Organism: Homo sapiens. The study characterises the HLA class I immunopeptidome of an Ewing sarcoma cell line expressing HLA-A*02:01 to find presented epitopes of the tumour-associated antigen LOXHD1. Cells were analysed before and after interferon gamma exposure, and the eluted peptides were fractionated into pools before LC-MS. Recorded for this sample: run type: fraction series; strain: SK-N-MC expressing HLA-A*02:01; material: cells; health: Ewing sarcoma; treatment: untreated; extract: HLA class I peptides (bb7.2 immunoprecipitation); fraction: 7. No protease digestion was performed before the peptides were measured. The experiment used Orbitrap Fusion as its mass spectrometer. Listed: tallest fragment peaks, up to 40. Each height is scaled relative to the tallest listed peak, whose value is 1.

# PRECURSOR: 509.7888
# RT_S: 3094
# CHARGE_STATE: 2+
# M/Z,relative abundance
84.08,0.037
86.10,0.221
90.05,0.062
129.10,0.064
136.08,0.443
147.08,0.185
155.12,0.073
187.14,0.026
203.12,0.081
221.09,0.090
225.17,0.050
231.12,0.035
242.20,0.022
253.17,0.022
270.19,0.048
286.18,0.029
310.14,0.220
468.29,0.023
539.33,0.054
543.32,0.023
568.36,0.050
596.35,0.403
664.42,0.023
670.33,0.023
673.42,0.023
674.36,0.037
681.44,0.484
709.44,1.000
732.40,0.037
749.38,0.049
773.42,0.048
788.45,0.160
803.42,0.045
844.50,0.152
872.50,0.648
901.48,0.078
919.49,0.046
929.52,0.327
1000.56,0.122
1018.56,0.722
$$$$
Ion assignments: 90.05 (y1) | 147.08 (y2) | 310.14 (y3) | 749.38 (y8) | 270.19 (b2) | 468.29 (b4) | 539.33 (b5) | 596.35 (b6) | 709.44 (b7) | 872.50 (b8) | 929.52 (b9) | 253.17 (b2-NH3) | 242.20 (a2) | 568.36 (a6) | 681.44 (a7) | 844.50 (a8) | 1018.56 (precursor) | 221.09 (int(YG)) | 86.10 (immonium L/I) | 136.08 (immonium Y)
Sequence: RIPTAGIYGA (very high)
PTMs: none | Molecular formula: C46H75N13O13 | Mass error: +2.3 ppm | Intensity explained: 83% | Backbone bonds with an ion: 7 of 9 | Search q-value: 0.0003 | Source protein: RNA-binding protein 47 (RBM47, A0AV96) | Taxon: Homo sapiens | Observed mass: 1017.563 Da | Residues whose order the peaks leave open: R1-I2, P3-T4
Likely interfering peptide: VMDSKIVQV [z=2] - 231.12 (b2) | 673.42 (y6) | 674.36 (b6) | 773.42 (b7) | 788.45 (y7) | 901.48 (b8) | 919.49 (y8)